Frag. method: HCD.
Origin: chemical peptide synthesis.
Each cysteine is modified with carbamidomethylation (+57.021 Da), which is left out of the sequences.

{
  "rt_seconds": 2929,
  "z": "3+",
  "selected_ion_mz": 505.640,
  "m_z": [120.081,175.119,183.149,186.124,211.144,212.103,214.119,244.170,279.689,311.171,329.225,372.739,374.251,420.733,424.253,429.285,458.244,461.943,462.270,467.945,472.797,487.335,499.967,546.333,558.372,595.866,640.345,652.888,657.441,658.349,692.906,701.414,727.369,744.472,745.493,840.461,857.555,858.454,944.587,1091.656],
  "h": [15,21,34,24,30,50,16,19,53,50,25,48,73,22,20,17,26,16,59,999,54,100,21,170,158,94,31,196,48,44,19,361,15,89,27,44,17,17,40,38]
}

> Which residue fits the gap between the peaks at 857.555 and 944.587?
A residue mass of 87.032, that of serine (S), matches the observed gap of 87.032.

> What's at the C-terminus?
Arginine, R.

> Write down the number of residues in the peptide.
Peptide length = 14 residues.

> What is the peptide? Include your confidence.
IPNVFSISVALAKR
P(correct): 99%
Next best: n/a

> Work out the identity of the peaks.
120.081 -> imm(F); 175.119 -> y1; 183.149 -> a2; 186.124 -> int(NV-CO); 211.144 -> b2; 212.103 -> int(PN); 214.119 -> int(NV); 244.170 -> y4++; 279.689 -> y5++; 311.171 -> int(PNV); 329.225 -> y6++; 372.739 -> y7++; 374.251 -> y3; 424.253 -> b4; 429.285 -> y8++; 467.945 -> y13+++; 472.797 -> y9++; 487.335 -> y4; 499.967 -> precursor-NH3+++; 546.333 -> y10++; 558.372 -> y5; 595.866 -> y11++; 640.345 -> b6-H2O; 652.888 -> y12++; 657.441 -> y6; 658.349 -> b6; 692.906 -> y13-NH3++; 701.414 -> y13++; 744.472 -> y7; 840.461 -> b8-H2O; 857.555 -> y8; 944.587 -> y9; 1091.656 -> y10